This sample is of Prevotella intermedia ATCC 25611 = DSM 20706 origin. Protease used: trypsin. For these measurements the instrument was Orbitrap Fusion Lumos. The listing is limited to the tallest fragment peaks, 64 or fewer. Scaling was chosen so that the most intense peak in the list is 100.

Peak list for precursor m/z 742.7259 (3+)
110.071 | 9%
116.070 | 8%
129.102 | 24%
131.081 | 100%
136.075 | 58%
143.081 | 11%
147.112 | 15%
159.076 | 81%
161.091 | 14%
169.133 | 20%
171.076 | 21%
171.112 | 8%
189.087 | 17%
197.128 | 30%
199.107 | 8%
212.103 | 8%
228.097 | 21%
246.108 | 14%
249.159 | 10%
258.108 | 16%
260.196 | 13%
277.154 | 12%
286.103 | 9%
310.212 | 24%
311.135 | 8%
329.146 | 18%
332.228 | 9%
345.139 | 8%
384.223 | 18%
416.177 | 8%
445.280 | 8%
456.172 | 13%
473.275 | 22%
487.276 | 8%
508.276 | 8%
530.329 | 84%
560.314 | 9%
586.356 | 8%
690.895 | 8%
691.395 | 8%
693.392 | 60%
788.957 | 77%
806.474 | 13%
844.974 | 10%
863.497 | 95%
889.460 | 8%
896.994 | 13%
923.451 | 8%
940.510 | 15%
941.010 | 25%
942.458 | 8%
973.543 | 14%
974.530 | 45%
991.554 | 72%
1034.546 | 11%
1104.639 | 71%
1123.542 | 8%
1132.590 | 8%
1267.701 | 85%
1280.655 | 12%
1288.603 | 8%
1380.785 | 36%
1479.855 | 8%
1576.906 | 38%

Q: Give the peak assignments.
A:
147.112: y1
332.228: y3
530.329: y5
693.392: y6
806.474: y7
863.497: y8
991.554: y9
1104.639: y10
1267.701: y11
1380.785: y12
690.895: y12^2
1479.855: y13
1576.906: y14
788.957: y14^2
896.994: y16^2
940.510: y17^2
1034.546: y19^2
159.076: b2
246.108: b3
129.102: y1-H2O
973.543: y9-H2O
974.530: y9-NH3
487.276: y9-H2O^2
228.097: b3-H2O
329.146: b4-H2O
416.177: b5-H2O
131.081: a2
161.091: ST-CO internal
169.133: PV-CO internal
171.076: ST-H2O internal
171.112: GI internal
189.087: ST internal
197.128: PV internal
199.107: PT internal
249.159: LY-CO internal
277.154: LY internal
310.212: PVL internal
384.223: PTGK internal
473.275: PVLY internal
586.356: PVLYI internal
136.075: imm. Y
691.395: y12^2 iso1
941.010: y17^2 iso1

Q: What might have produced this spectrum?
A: SASTSSEPVLYIQGIYPTGKK (prob. 0.99)

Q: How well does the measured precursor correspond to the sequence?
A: From the calculated m/z, 742.7266, an error of -0.9 ppm follows.

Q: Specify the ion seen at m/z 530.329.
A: m/z 530.329 is assigned as y5, that is, the last 5 residues (PTGKK), charge 1+.